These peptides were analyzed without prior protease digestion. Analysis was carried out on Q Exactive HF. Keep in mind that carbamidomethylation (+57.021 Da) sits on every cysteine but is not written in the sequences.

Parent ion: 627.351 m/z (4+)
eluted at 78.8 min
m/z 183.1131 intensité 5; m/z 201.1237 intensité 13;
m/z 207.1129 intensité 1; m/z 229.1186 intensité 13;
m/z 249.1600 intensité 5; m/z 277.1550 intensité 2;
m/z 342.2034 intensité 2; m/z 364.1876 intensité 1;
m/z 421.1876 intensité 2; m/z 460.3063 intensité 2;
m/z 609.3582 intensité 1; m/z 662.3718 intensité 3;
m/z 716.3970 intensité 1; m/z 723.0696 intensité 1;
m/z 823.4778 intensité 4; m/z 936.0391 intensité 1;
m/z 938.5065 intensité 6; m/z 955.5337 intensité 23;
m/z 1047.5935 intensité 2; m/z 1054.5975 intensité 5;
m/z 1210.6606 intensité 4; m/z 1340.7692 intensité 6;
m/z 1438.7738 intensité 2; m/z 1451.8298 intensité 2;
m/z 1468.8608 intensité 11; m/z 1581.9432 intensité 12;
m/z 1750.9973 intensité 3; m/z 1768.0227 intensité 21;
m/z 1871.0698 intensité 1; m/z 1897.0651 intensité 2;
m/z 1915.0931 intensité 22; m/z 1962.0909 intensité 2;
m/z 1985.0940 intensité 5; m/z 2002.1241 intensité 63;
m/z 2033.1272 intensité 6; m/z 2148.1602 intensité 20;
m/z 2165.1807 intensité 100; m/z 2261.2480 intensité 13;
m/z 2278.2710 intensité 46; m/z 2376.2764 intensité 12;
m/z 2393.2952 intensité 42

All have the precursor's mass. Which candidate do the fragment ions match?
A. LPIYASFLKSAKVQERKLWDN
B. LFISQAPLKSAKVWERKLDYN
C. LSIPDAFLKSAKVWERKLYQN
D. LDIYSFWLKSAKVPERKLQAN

Result: D, LDIYSFWLKSAKVPERKLQAN. Matching the b and y ions to the spectrum gives 1 for A, 1 for B, 3 for C and 13 for D.

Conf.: 99%
What each peak is: 955.5337 -> y8, 1054.5975 -> y9, 1340.7692 -> y12, 1468.8608 -> y13, 1581.9432 -> y14, 1768.0227 -> y15, 1915.0931 -> y16, 2002.1241 -> y17, 2165.1807 -> y18, 2278.2710 -> y19, 2393.2952 -> y20, 229.1186 -> b2, 342.2034 -> b3, 938.5065 -> y8-NH3, 662.3718 -> y12-NH3++, 1451.8298 -> y13-NH3, 1750.9973 -> y15-NH3, 1897.0651 -> y16-H2O, 1985.0940 -> y17-NH3, 2148.1602 -> y18-NH3, 2261.2480 -> y19-NH3, 2376.2764 -> y20-NH3, 201.1237 -> a2, 249.1600 -> internal IY-CO, 277.1550 -> internal IY, 364.1876 -> internal IYS, 421.1876 -> internal SFW